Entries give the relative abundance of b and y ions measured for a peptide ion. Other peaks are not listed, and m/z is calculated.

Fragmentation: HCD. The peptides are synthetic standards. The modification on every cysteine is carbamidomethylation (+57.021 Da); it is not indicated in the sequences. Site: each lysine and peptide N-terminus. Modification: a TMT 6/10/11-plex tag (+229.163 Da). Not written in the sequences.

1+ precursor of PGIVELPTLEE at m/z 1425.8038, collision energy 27
[497.33, 0.07] <b3>,
[588.29, 0.03] <y5>,
[596.40, 0.14] <b4>,
[701.37, 0.01] <y6>,
[725.44, 0.35] <b5>,
[838.52, 1.00] <b6>,
[935.58, 0.03] <b7>,
[1036.62, 0.07] <b8>,
[1149.71, 0.19] <b9>,
[1278.75, 0.19] <b10>

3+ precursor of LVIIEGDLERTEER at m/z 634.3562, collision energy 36
[175.12, 0.37] <y1>,
[304.16, 0.57] <y2>,
[343.25, 0.26] <b1>,
[345.68, 0.18] <y5++>,
[410.20, 0.01] <y6++>,
[433.20, 0.03] <y3>,
[442.32, 0.40] <b2>,
[466.74, 1.00] <y7++>,
[524.26, 0.03] <y8++>,
[534.25, 0.12] <y4>,
[552.77, 0.42] <y9++>,
[555.41, 0.60] <b3>,
[617.29, 0.05] <y10++>,
[668.49, 0.27] <b4>,
[673.83, 0.10] <y11++>,
[684.41, 0.09] <b10++>,
[690.35, 0.02] <y5>,
[730.37, 0.22] <y12++>,
[734.93, 0.01] <b11++>,
[779.91, 0.33] <y13++>,
[797.53, 0.17] <b5>,
[799.45, 0.49] <b12++>,
[854.55, 0.02] <b6>,
[863.97, 0.30] <b13++>,
[932.48, 0.04] <y7>,
[969.58, 0.39] <b7>,
[1211.71, 0.03] <b9>

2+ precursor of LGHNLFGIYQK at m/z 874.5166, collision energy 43
[343.25, 0.69] <b1>,
[376.28, 0.97] <y1>,
[382.73, 0.06] <b5++>,
[400.28, 0.69] <b2>,
[484.78, 0.03] <b7++>,
[504.33, 0.36] <y2>,
[537.33, 0.51] <b3>,
[606.35, 0.08] <y8++>,
[651.38, 1.00] <b4>,
[667.40, 0.46] <y3>,
[764.46, 0.30] <b5>,
[780.48, 0.05] <y4>,
[837.50, 0.22] <y5>,
[911.53, 0.14] <b6>,
[968.55, 0.21] <b7>,
[984.57, 0.09] <y6>,
[1081.64, 0.06] <b8>,
[1097.66, 0.03] <y7>,
[1211.70, 0.03] <y8>

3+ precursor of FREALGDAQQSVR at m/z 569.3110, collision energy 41
[175.12, 0.48] <y1>,
[267.17, 0.13] <b2++>,
[274.19, 0.07] <y2>,
[331.69, 0.12] <b3++>,
[361.22, 0.14] <y3>,
[367.21, 0.07] <b4++>,
[377.24, 0.07] <b1>,
[423.76, 0.03] <b5++>,
[452.27, 0.06] <b6++>,
[489.28, 0.17] <y4>,
[509.78, 1.00] <b7++>,
[533.34, 0.01] <b2>,
[545.30, 0.23] <b8++>,
[609.33, 0.32] <b9++>,
[617.34, 0.20] <y5>,
[662.38, 0.03] <b3>,
[665.35, 0.04] <y12++>,
[673.36, 0.11] <b10++>,
[688.37, 0.57] <y6>,
[716.87, 0.04] <b11++>,
[733.42, 0.02] <b4>,
[803.40, 0.10] <y7>,
[846.50, 0.01] <b5>,
[860.42, 0.33] <y8>,
[903.52, 0.02] <b6>,
[973.51, 0.09] <y9>,
[1018.55, 0.13] <b7>,
[1044.54, 0.08] <y10>,
[1089.59, 0.05] <b8>,
[1173.59, 0.06] <y11>,
[1217.65, 0.04] <b9>

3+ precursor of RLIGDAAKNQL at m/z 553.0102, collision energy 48
[132.10, 0.07] <y1>,
[193.64, 0.22] <b1++>,
[250.18, 0.05] <b2++>,
[306.72, 0.02] <b3++>,
[335.23, 0.04] <b4++>,
[386.27, 0.19] <b1>,
[392.75, 1.00] <b5++>,
[428.27, 0.10] <b6++>,
[463.78, 0.09] <b7++>,
[499.36, 0.05] <b2>,
[612.44, 0.02] <b3>,
[642.41, 0.03] <b8++>,
[669.46, 0.04] <b4>,
[699.44, 0.03] <b9++>,
[731.46, 0.04] <y4>,
[784.49, 0.34] <b5>,
[802.50, 0.02] <y5>,
[855.52, 0.08] <b6>,
[873.54, 0.02] <y6>,
[926.56, 0.11] <b7>,
[1045.58, 0.01] <y8>

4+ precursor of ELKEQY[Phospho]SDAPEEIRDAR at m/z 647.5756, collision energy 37
[175.12, 0.09] <y1>,
[246.16, 1.00] <y2>,
[259.15, 0.01] <y4++>,
[315.69, 0.27] <y5++>,
[359.21, 0.08] <b1>,
[361.18, 0.03] <y3>,
[380.21, 0.09] <y6++>,
[415.28, 0.09] <b3++>,
[472.30, 0.03] <b2>,
[479.80, 0.09] <b4++>,
[493.26, 0.09] <y8++>,
[528.78, 0.51] <y9++>,
[543.83, 0.11] <b5++>,
[586.29, 0.01] <y10++>,
[629.80, 0.02] <y11++>,
[665.35, 0.03] <b6++>,
[706.00, 0.01] <y15+++>,
[708.86, 0.02] <b7++>,
[743.04, 0.03] <b14+++>,
[743.70, 0.03] <y16+++>,
[766.38, 0.43] <b8++>,
[781.38, 0.33] <b15+++>,
[801.89, 0.11] <b9++>,
[805.06, 0.05] <b16+++>,
[914.94, 0.03] <b11++>,
[979.46, 0.02] <b12++>

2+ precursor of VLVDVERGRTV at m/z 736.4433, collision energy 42
[118.09, 0.02] <y1>,
[219.13, 0.08] <y2>,
[329.24, 1.00] <b1>,
[359.20, 0.08] <y6++>,
[375.24, 0.09] <y3>,
[408.74, 0.11] <y7++>,
[432.26, 0.21] <y4>,
[442.32, 0.58] <b2>,
[466.25, 0.02] <y8++>,
[515.79, 0.01] <y9++>,
[520.82, 0.06] <b7++>,
[541.39, 0.23] <b3>,
[549.33, 0.02] <b8++>,
[572.33, 0.06] <y10++>,
[588.36, 0.19] <y5>,
[627.38, 0.20] <b9++>,
[656.42, 0.95] <b4>,
[677.90, 0.09] <b10++>,
[717.40, 0.08] <y6>,
[755.49, 0.13] <b5>,
[816.47, 0.27] <y7>,
[884.53, 0.16] <b6>,
[931.50, 0.05] <y8>,
[1030.56, 0.05] <y9>,
[1040.63, 0.02] <b7>,
[1097.65, 0.03] <b8>,
[1143.65, 0.07] <y10>

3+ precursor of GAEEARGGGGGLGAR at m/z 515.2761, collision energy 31
[175.12, 0.16] <y1>,
[287.19, 0.01] <b1>,
[303.18, 0.03] <y3>,
[358.23, 0.03] <b2>,
[422.23, 0.12] <b6++>,
[450.74, 0.02] <b7++>,
[464.76, 1.00] <y11++>,
[473.28, 0.02] <y5>,
[479.25, 0.03] <b8++>,
[487.27, 0.11] <b3>,
[529.28, 0.14] <y12++>,
[530.30, 0.04] <y6>,
[564.78, 0.08] <b11++>,
[587.33, 0.05] <y7>,
[616.31, 0.45] <b4>,
[621.33, 0.08] <b12++>,
[644.35, 0.04] <y8>,
[649.84, 0.20] <b13++>,
[685.35, 0.25] <b14++>,
[687.35, 0.07] <b5>,
[701.37, 0.17] <y9>

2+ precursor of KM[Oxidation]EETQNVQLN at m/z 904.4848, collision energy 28
[133.06, 0.04] <y1>,
[246.14, 0.04] <y2>,
[374.20, 0.07] <y3>,
[473.27, 0.01] <y4>,
[587.43, 0.02] <b1>,
[611.33, 0.03] <b6++>,
[668.35, 0.19] <b7++>,
[717.89, 0.43] <b8++>,
[781.92, 1.00] <b9++>,
[838.46, 0.71] <b10++>,
[992.55, 0.02] <b4>,
[1221.65, 0.02] <b6>,
[1335.70, 0.02] <b7>,
[1434.77, 0.05] <b8>